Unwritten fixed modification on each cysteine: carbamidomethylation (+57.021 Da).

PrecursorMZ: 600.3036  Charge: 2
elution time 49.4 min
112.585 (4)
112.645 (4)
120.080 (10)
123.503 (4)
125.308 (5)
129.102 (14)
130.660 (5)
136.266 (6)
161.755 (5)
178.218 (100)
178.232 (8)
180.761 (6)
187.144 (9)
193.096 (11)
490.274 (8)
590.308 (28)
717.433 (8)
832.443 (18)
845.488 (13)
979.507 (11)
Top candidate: GYFK[GG]MNVAR
Chance of being right: 90%
Modifications: a diglycine remnant of ubiquitin on K4 | Calculated mass: 1198.5917 Da | Share of listed intensity explained: 28% | Backbone bonds with an ion: 3 of 8 | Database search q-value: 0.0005 | Taxon: Homo sapiens | Observed mass: 1198.593 Da
Fragment matches:
120.080 → imm F
193.096 → a2+
590.308 → y5+
832.443 → y6+
979.507 → y7+

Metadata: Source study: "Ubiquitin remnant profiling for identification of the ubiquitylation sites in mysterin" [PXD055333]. Organism(s): Homo sapiens. Experimental condition: strain: HEK293T; material: cells; genotype: mysterin RING finger mutant (H4014N) overexpression; extract: K-ε-GG ubiquitin remnant peptide enrichment. Proteins were subjected to digestion with trypsin. Fragment spectra were generated by HCD and measured on Orbitrap Fusion Lumos.